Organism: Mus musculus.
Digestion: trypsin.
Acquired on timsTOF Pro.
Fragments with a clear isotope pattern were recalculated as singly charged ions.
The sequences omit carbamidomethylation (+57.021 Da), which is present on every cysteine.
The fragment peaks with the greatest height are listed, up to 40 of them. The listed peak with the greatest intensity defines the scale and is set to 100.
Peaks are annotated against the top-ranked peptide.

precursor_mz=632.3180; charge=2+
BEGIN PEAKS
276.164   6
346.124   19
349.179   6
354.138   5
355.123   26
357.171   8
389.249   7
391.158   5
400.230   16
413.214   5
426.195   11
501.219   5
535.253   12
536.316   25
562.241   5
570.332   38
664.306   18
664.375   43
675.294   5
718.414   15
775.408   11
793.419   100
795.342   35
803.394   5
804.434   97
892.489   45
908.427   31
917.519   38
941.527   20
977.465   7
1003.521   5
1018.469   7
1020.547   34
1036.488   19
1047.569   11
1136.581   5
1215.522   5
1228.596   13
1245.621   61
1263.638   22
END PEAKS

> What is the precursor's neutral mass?
1262.621 Da, which is the difference m/z − 1.00728 multiplied by 2.

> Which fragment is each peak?
y6 (793.419), y7 (892.489), y5 (664.375), y8 (1020.547), b3-NH3 (355.123), y4 (536.316), y6-H2O (775.408), y3 (389.249), y2 (276.164), b3-H2O (354.138), y8-NH3 (1003.521)

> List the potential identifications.
QDQVEQFLTR [confident, 99%]

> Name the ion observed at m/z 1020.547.
The m/z 1020.547 peak is y8, meaning the last 8 residues (QVEQFLTR), charge 1+.

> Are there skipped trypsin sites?
Zero.